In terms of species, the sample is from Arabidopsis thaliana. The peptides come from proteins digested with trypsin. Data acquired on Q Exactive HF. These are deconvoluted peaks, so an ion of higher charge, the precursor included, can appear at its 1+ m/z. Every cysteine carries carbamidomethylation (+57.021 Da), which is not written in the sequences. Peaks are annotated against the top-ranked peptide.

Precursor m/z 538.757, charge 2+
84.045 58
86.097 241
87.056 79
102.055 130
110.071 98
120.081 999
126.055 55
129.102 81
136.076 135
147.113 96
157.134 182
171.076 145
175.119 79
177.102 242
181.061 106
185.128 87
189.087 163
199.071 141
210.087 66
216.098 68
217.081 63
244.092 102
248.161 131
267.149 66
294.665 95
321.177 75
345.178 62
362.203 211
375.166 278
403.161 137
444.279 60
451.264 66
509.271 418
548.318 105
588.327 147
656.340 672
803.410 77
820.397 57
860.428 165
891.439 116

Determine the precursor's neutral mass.
By the relation M = (m/z − 1.00728) × 2, M is 1075.499 Da.

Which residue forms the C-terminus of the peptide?
It is lysine (K).

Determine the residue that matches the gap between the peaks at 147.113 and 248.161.
The residue matching the gap of 101.048 is threonine (T), residue mass 101.048.

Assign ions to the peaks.
147.113 is y1, 248.161 is y2, 362.203 is y3, 509.271 is y4, 656.340 is y5, 803.410 is y6, 860.428 is y7, 217.081 is b2, 129.102 is y1-H2O, 345.178 is y3-NH3, 199.071 is b2-H2O, 403.161 is b4-H2O, 102.055 is a1, 189.087 is a2, 216.098 is internal NT, 84.045 is imm E-H2O, 87.056 is imm N, 120.081 is imm F

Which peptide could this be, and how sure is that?
ESGFFFNTK (prob. 0.99)

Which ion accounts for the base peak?
The peak at m/z 120.081 comes from imm F, that is, the immonium ion of phenylalanine.

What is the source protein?
Topless-related protein 3 (TPR3, Q84JM4), residues 31 to 39 (other genes whose proteins hold it: 3).

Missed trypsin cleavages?
None were missed.

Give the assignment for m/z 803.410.
mz=803.410; ion=y6; description=the last 6 residues (FFFNTK), charge 1+